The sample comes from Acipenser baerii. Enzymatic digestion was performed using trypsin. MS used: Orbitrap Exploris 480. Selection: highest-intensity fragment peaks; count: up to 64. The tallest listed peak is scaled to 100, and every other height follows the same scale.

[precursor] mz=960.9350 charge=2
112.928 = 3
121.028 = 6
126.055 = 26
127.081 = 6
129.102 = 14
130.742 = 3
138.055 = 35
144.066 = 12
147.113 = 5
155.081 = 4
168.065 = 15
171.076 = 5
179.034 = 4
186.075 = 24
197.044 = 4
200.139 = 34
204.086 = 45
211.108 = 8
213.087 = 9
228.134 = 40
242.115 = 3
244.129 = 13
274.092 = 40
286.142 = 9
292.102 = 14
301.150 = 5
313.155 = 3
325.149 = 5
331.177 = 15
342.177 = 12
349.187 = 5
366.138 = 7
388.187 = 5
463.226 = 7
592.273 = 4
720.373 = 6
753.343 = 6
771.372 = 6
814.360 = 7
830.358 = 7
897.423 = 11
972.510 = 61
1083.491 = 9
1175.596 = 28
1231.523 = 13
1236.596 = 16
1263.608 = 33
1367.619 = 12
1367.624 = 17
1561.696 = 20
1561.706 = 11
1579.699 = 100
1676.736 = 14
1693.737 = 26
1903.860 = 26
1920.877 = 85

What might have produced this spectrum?
NLNPDMGTDKDKENW(+15.99)K
P(correct): 0.90
Runners-up: none

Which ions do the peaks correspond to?
129.102 -> y_1-H2O, 147.113 -> y_1, 200.139 -> a_2, 211.108 -> b_2-NH3, 228.134 -> b_2, 325.149 -> b_3-NH3, 331.177 -> y_2-H2O, 342.177 -> b_3, 349.187 -> y_2, 463.226 -> y_3, 592.273 -> y_4, 720.373 -> y_5, 1236.596 -> y_10, 1367.624 -> y_11, 1561.696 -> y_13-H2O, 1579.699 -> y_13, 1676.736 -> y_14-NH3, 1693.737 -> y_14, 1920.877 -> p

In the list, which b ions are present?
b2 and b3.

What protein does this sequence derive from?
L-lactate dehydrogenase (EOD39_3490, A0A444UMS5, Acipenser ruthenus), residues 214 to 229 (not unique: other genes encoding it, 1).